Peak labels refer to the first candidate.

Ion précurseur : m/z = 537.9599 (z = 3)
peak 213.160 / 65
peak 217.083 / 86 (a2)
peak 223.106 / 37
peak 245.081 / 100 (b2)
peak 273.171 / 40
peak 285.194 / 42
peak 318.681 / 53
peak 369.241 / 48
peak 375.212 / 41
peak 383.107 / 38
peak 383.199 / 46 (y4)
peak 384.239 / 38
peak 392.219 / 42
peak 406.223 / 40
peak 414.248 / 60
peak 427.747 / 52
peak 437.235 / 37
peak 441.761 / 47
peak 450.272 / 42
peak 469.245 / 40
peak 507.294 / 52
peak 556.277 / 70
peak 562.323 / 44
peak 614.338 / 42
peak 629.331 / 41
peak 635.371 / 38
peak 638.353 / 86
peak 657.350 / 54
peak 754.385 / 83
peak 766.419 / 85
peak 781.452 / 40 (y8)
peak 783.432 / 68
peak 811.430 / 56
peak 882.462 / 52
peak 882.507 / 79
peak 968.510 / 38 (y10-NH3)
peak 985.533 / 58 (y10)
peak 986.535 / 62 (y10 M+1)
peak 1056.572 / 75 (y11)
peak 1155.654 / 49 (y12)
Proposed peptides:
1) DEVLVAGFGRKGHAVG (prob. 90%)
Modified residues: none
Elemental formula: C71H114N22O21
Measured neutral mass: 1610.858 Da

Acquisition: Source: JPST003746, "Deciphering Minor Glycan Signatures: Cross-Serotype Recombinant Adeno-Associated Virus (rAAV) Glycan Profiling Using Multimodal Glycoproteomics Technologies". Sample conditions: organism: adeno-associated virus (recombinant vector); strain: AAV serotype 5; material: purified recombinant AAV vector preparation. Digestion enzyme: Asp-N. The instrument in this experiment was timsTOF fleX MALDI-2.